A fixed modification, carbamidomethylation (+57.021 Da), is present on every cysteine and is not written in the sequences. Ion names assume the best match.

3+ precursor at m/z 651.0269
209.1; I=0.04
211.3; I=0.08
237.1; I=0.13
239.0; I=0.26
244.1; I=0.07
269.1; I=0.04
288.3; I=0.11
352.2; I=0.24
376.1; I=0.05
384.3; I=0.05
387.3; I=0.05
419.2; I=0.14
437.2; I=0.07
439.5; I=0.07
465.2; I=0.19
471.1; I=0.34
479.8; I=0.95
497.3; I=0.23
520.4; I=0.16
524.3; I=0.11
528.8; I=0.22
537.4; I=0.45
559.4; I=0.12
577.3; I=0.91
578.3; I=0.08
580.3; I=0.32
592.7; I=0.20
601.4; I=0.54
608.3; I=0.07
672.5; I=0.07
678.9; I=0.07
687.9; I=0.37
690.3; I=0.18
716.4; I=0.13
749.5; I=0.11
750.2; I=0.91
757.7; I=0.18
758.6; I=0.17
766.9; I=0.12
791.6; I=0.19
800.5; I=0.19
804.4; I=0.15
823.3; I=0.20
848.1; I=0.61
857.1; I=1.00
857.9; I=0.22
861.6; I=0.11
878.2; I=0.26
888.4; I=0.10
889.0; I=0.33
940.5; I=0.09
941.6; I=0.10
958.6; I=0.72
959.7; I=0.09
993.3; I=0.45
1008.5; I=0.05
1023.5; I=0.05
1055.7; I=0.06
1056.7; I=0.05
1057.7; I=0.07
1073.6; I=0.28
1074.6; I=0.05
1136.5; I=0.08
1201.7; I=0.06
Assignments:
- y2 +IR, 288.3
- y3 +M, 419.2
- y4 +T, 520.4
- y5 +G, 577.3
- y6 +L, 690.3
- y7 +N, 804.4
- y9 +PG, 958.6
- y9 2+, 479.8
- y10 +D, 1073.6
- y10 2+, 537.4
- y11 +Q, 1201.7
- y11 2+, 601.4
- y15 2+, 800.5
- y16 2+ +L, 857.1
- b2 +(+26)-VL, 239.0
- b3 +L, 352.2
- b4 +I, 465.2
- b5 +D, 580.3
- b7 +AV, 750.2
- b8 +Q, 878.2
- b9 +D, 993.3
- b9 2+, 497.3
- b13 2+, 687.9
- b14 2+ +G, 716.4
- b15 2+ +T, 766.9
- b17 2+ +MI, 889.0
- b13-H2O 2+, 678.9
- b16-H2O 2+, 823.3
- a4, 437.2
- y8 or b8-NH3, 861.6
- y5 M+1, 578.3
- y9 M+1, 959.7
- y10 M+1, 1074.6
Best hit: (+26)-VLLIDAVQDPGNLGTMIR (strong)
Mods: an acetaldehyde adduct on the N-terminus
Monoisotopic mass: 1950.0608 Da
Precursor mass error: -1.0 ppm
Explained intensity: 73%
Cleavages seen: 14 of 17
Protein match: 23S rRNA (guanosine(2553)-2'-O)-methyltransferase RlmP (rlmP, P94538)
Location: 106-123
Order not fixed by the main ion series: V1-L2, A6-V7, P10-G11

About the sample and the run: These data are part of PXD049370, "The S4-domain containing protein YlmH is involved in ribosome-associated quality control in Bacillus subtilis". Species: Bacillus subtilis subsp. subtilis str. 168. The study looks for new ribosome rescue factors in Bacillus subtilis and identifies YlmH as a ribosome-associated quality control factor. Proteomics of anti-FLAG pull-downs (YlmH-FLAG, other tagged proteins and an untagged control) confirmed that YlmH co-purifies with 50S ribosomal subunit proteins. Recorded for this sample: strain: 168; material: cells; medium: LB; extract: anti-FLAG affinity pull-down, in-gel tryptic digest. Enzyme used for proteolysis: trypsin. The instrument was Q Exactive Plus. Fragment tolerance: 0.5 m/z.